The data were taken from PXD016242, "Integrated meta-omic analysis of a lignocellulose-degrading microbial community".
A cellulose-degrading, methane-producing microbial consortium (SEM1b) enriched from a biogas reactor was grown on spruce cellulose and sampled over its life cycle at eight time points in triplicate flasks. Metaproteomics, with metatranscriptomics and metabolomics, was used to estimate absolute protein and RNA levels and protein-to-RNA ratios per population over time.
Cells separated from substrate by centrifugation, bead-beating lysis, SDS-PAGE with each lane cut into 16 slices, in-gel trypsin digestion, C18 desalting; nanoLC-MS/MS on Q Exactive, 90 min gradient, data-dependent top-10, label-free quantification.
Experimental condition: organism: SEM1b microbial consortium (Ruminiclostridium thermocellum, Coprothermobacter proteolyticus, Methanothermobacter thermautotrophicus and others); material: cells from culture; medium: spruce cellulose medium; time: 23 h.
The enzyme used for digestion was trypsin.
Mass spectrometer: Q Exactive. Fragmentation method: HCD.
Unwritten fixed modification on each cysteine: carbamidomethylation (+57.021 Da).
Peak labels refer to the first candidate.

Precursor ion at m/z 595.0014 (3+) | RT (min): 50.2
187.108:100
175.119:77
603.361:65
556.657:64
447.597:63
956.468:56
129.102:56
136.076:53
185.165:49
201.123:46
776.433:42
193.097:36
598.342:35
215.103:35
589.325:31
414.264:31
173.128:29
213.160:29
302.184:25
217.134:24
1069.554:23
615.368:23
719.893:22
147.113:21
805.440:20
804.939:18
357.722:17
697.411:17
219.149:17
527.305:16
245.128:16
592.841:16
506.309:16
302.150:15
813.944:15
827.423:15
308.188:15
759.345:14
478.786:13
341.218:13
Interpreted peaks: {"175.119": "y1", "615.368": "y5", "308.188": "y5^2", "357.722": "y6^2", "414.264": "y7^2", "478.786": "y8^2", "592.841": "y10^2", "556.657": "y14^3", "215.103": "b2", "827.423": "b7", "956.468": "b8", "1069.554": "b9", "804.939": "b14^2", "527.305": "y4-NH3", "598.342": "y5-NH3", "697.411": "y6-NH3", "719.893": "y12-NH3^2", "776.433": "y13-NH3^2", "187.108": "a2", "589.325": "p-NH3^3", "185.165": "VL-CO internal", "213.160": "VL internal", "805.440": "b14^2 iso1"}
Candidate sequences: {"DVLDRVEEIVANVRR": 0.99}
Chemical formula: C75H131N25O25
Protein's organism: Acetivibrio thermocellus